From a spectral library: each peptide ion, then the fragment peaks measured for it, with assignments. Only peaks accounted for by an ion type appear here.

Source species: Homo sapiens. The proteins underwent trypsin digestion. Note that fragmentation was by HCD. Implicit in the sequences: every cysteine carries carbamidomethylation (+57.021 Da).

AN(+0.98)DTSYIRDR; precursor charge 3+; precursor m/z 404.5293
<112.088, 5> immonium R-NH3
<136.077, 48> immonium Y
<158.094, 6> y1-NH3
<159.078, 38> a2
<175.120, 100> y1
<187.073, 27> b2
<199.073, 7> internal-DT-H2O
<217.083, 7> internal-DT
<223.110, 7> internal-SY-CO
<251.105, 5> internal-SY
<280.171, 9> y4 2+
<290.147, 6> y2
<302.101, 5> b3
<429.223, 14> y3-NH3
<455.744, 69> y7 2+
<504.252, 7> y8-H2O 2+
<513.257, 51> y8 2+
<542.310, 32> y4-NH3
<561.767, 5> y9-H2O 2+
<570.773, 35> y9 2+
<705.373, 24> y5-NH3
<792.406, 21> y6-NH3
Reliability: almost certain

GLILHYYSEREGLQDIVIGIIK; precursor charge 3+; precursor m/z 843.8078
<110.072, 13> immonium H
<129.103, 21> y1-H2O
<130.086, 9> y1-NH3
<136.076, 10> immonium Y
<143.118, 11> a2
<147.113, 29> y1
<171.113, 14> b2
<251.149, 17> internal-LH
<260.197, 55> y2
<284.197, 100> b3
<430.302, 48> y4
<506.343, 17> a5
<534.344, 45> b5
<697.407, 23> b6
<887.945, 54> b15 2+
<917.004, 20> y16 2+
<917.509, 26> y16 2+ M+1
<918.019, 54> y16 2+ M+2
<944.496, 19> b16 2+
<944.991, 41> b16 2+ M+1
<994.020, 47> b17 2+
<998.537, 96> y17 2+
<1067.067, 99> y18 2+
<1079.063, 27> b19 2+
<1079.562, 61> b19 2+ M+1
<1123.620, 17> y19 2+
Reliability: almost certain

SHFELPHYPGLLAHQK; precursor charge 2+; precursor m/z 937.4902
<110.072, 20> immonium H
<197.104, 4> a2
<225.099, 59> b2
<235.119, 7> internal-PH
<257.161, 8> y2-H2O
<258.146, 10> y2-NH3
<266.126, 6> internal-HQ
<275.172, 6> y2
<277.119, 5> internal-FE
<285.135, 4> internal-HF
<354.157, 3> b3-H2O
<372.167, 35> b3
<390.203, 4> internal-FEL
<412.231, 18> y3
<473.215, 8> a4
<483.200, 4> b4-H2O
<483.268, 9> y4
<501.210, 73> b4
<586.298, 14> a5
<589.348, 6> internal-PGLLAH
<596.283, 6> b5-H2O
<596.352, 6> y5
<614.294, 47> b5
<630.848, 6> y11 2+
<696.360, 4> b12 2+
<766.457, 4> y7
<800.409, 3> b14 2+
<825.444, 10> y14 2+
<846.491, 4> y8-NH3
<848.404, 9> b7
<863.510, 66> y8
<983.476, 11> a8
<1011.469, 23> b8
<1026.575, 21> y9
<1163.634, 11> y10
<1243.666, 5> y11-NH3
<1260.686, 100> y11
<1278.629, 4> b11
<1373.771, 10> y12
<1391.712, 6> b12
<1462.748, 15> b13
<1502.814, 8> y13
<1599.802, 6> b14
<1649.891, 8> y14
Reliability: almost certain